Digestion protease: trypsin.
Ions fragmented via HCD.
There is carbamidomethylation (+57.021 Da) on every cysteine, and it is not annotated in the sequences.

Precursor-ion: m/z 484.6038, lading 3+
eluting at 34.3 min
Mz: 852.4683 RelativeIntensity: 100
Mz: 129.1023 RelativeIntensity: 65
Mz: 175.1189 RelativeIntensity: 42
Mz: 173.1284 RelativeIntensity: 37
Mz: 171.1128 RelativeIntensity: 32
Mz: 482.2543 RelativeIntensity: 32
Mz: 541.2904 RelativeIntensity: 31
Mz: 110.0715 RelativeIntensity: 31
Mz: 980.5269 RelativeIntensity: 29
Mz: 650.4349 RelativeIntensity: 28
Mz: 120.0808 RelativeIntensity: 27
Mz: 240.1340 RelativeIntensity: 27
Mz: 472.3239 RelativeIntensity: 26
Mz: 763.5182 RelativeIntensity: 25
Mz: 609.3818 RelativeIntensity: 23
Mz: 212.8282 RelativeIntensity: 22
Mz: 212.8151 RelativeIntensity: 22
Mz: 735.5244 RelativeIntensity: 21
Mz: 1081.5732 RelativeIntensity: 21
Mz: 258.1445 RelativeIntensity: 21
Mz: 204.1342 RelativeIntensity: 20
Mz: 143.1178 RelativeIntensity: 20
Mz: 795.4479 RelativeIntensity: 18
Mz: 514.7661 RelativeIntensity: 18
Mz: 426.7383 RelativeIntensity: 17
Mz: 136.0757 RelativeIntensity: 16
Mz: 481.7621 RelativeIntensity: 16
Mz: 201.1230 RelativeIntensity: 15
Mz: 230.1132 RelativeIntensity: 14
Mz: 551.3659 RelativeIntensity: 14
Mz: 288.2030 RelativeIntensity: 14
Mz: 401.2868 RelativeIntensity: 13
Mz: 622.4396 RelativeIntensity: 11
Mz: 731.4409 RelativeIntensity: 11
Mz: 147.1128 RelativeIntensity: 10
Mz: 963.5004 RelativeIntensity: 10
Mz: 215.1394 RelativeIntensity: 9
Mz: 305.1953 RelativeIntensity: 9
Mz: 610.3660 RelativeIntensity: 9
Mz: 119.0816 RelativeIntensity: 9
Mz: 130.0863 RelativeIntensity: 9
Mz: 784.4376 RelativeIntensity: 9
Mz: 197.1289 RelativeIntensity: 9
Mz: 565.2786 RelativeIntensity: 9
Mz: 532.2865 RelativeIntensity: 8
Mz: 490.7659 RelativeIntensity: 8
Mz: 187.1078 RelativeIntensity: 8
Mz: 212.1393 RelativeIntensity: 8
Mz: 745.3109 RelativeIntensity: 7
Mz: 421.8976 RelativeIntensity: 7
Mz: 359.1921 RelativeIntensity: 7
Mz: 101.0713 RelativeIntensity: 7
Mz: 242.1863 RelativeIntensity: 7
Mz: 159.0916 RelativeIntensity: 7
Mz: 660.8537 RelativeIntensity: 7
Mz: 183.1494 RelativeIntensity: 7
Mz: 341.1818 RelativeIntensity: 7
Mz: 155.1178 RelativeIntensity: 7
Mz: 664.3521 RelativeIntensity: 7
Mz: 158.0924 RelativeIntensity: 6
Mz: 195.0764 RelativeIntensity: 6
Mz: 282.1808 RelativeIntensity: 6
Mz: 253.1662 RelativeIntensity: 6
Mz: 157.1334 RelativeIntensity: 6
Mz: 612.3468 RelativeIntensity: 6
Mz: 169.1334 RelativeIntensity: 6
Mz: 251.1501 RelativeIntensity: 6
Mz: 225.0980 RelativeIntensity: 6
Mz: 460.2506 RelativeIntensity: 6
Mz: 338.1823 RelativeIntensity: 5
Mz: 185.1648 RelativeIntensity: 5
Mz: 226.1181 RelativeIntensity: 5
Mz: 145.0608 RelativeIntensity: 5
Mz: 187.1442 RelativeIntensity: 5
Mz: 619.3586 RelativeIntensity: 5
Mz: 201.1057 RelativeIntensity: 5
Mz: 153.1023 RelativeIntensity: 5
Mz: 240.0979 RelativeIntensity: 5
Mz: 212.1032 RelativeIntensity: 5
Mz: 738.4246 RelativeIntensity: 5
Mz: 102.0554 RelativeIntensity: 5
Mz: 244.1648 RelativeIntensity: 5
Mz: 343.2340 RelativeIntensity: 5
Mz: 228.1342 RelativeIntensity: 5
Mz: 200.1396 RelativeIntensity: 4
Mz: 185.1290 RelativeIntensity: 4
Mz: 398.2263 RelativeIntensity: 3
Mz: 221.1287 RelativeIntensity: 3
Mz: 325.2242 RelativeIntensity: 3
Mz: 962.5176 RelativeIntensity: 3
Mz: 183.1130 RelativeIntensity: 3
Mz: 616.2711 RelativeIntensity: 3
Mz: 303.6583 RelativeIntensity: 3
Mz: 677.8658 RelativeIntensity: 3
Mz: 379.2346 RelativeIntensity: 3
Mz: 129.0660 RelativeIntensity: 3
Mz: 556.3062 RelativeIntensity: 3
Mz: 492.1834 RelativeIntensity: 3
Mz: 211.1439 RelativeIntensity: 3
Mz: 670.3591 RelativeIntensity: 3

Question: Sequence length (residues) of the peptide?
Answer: It has 14 residues.

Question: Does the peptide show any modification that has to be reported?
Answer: Negative.

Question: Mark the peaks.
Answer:
175.1189 → y1 +R
288.2030 → y2 +L
401.2868 → y3 +I
472.3239 → y4 +A
609.3818 → y5 +H
305.1953 → y5^2
738.4246 → y6 +E
795.4479 → y7 +G
398.2263 → y7^2
852.4683 → y8 +G
426.7383 → y8^2
980.5269 → y9 +Q
490.7659 → y9^2
1081.5732 → y10 +T
541.2904 → y10^2
171.1128 → b2 +LG
258.1445 → b3 +S
158.0924 → y1-NH3
962.5176 → y9-H2O
963.5004 → y9-NH3
481.7621 → y9-H2O^2
482.2543 → y9-NH3^2
532.2865 → y10-H2O^2
660.8537 → y13-H2O^2
153.1023 → b2-H2O
240.1340 → b3-H2O
143.1178 → a2
145.0608 → int GS
157.1334 → int AI-CO
173.1284 → int SL-CO
183.1130 → int SL-H2O
185.1290 → int AI
187.1442 → int LT-CO
197.1289 → int LT-H2O
201.1230 → int SL
212.1032 → int TQ-H2O
215.1394 → int LT
230.1132 → int TQ
359.1921 → int GSLT
101.0713 → imm. Q
102.0554 → imm. E
110.0715 → imm. H

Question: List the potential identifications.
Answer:
1. LGSLTQGGEHAILR - very high, 99%

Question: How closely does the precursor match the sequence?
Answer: Taking 484.6037 as the calculated m/z, the error equals +0.2 ppm.

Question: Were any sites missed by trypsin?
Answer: No.